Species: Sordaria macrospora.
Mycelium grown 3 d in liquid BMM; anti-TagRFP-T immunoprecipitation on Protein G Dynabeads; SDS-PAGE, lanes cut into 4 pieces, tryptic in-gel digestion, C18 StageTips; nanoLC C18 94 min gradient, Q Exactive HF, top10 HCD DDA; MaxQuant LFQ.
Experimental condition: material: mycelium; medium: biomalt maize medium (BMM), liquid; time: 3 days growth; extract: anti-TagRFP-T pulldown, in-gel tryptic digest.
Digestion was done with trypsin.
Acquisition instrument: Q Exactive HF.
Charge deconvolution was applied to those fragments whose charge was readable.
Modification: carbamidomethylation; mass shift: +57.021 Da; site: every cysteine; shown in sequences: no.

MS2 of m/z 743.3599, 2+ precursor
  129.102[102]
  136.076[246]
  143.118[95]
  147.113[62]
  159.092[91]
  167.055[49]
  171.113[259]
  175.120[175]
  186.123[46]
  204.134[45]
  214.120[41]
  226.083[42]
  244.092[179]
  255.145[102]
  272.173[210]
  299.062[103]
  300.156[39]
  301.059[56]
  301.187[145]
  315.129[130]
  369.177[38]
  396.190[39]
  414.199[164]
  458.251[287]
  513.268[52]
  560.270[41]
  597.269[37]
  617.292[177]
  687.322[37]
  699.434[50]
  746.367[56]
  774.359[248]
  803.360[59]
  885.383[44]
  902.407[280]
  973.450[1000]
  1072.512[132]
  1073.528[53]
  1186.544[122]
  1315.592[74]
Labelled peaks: 175.120 = y1 +R | 272.173 = y2 +P | 458.251 = y3 +W | 687.322 = y5 +ND | 774.359 = y6 +S | 902.407 = y7 +Q | 973.450 = y8 +A | 1072.512 = y9 +V | 1315.592 = y11 +EN | 171.113 = b2 +VA | 300.156 = b3 +E | 414.199 = b4 +N | 513.268 = b5 +V | 255.145 = y2-NH3 | 885.383 = y7-NH3 | 396.190 = b4-H2O | 143.118 = a2 | 186.123 = int. NV-CO | 214.120 = int. NV | 226.083 = int. EN-H2O | 244.092 = int. EN | 315.129 = int. AEN | 159.092 = imm. W
Top candidate: VAENVAQSNDWPR [near certain]
Molecular formula: C63H96N20O22; Calculated monoisotopic mass: 1484.7008 Da; Precursor error: +3.0 ppm; From protein: 3-hydroxy-3-methylglutaryl coenzyme A reductase (SMACR_01392, A0A8S8ZVW0); Stretches of unproven order: V1-A2, N9-D10